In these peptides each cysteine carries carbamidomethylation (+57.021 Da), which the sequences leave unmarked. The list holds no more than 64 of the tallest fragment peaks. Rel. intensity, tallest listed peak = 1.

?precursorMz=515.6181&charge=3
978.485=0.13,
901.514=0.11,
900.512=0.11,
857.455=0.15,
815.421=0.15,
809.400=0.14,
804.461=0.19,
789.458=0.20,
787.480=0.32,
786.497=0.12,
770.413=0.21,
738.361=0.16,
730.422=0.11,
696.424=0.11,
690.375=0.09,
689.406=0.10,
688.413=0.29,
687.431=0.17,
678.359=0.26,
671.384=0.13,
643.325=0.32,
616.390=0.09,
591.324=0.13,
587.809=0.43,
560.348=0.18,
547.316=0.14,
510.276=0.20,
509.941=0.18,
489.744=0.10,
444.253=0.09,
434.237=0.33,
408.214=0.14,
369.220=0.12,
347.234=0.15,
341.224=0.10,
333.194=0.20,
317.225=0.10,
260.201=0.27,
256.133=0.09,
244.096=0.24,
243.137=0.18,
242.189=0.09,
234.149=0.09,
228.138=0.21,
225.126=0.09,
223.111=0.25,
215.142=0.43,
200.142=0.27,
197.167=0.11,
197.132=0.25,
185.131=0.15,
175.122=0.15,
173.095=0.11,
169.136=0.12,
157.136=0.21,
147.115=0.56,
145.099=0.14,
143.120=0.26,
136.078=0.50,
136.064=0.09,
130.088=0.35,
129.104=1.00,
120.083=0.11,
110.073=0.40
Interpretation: KLEPVYHMTEGLK - very strong, 99%
Elemental formula: C70H113N17O20S
Calculated monoisotopic mass: 1543.8069 Da
Precursor error: +16.6 ppm
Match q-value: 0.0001
Annotation:
  147.115 y(1) +K
  260.201 y(2) +L
  317.225 y(3) +G
  547.316 y(5) +TE
  678.359 y(6) +M
  815.421 y(7) +H
  408.214 y(7)++
  978.485 y(8) +Y
  489.744 y(8)++
  587.809 y(10)++ +PV
  242.189 b(2) +KL
  730.422 b(6)
  643.325 b(11)++
  129.104 y(1)-H2O
  130.088 y(1)-NH3
  509.941 precursor-NH3+++
  110.073 imm H
  136.078 imm Y
  510.276 precursor-NH3+++ 13C

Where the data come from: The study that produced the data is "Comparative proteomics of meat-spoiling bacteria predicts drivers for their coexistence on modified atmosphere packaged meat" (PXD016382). Proteins were proteolysed with trypsin. Instrument: Q Exactive HF-X, HCD.